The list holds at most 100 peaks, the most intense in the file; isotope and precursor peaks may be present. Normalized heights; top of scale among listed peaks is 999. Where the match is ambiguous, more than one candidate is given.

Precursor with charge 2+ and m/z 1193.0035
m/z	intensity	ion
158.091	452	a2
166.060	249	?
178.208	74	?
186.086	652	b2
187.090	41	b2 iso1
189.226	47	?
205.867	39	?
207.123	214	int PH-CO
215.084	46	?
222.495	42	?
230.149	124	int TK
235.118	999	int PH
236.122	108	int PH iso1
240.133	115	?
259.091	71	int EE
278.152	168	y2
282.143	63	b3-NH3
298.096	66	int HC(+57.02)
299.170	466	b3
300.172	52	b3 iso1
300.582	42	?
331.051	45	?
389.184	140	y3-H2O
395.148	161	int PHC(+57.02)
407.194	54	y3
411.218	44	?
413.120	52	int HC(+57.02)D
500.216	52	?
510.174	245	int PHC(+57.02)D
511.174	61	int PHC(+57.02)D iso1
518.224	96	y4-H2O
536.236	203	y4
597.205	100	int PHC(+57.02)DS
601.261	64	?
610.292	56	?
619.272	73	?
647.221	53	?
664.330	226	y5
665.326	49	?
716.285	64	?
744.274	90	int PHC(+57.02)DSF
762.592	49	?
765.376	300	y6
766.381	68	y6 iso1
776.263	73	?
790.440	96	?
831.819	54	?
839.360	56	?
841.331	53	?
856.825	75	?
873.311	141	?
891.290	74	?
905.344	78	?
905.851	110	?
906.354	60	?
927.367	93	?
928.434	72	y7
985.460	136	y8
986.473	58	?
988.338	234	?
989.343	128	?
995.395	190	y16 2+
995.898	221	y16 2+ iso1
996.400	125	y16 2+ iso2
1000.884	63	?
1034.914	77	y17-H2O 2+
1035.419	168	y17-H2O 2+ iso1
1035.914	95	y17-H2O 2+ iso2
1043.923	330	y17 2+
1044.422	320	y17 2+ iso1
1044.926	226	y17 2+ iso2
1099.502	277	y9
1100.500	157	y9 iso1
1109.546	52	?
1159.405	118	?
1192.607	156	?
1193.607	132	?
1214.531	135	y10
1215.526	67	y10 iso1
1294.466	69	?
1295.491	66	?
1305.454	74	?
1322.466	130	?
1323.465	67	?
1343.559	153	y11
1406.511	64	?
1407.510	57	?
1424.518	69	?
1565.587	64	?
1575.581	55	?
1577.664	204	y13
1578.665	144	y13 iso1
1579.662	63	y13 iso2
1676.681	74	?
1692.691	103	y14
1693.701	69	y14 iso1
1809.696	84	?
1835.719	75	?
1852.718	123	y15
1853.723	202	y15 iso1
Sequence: NAIPHC(+57.02)DSFEDNGYTKEEMK (0.99)
PTMs: carbamidomethylation on C6; Formula: C100H149N27O37S2; Theoretical neutral mass: 2384.0049 Da; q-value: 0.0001; Stretches of unproven order: N1-A2, S8-F9, M19-K20

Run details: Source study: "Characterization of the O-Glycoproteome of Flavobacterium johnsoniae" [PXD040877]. The sample was prepared from Flavobacterium johnsoniae UW101. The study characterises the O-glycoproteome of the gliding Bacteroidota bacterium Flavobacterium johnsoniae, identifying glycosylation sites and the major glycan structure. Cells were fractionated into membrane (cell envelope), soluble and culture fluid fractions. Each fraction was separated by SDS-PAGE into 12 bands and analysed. Sample conditions: strain: UW101; material: soluble fraction; extract: SDS-PAGE gel bands, trypsin digest. The peptides come from proteins digested with trypsin. Instrument | Orbitrap Fusion Lumos.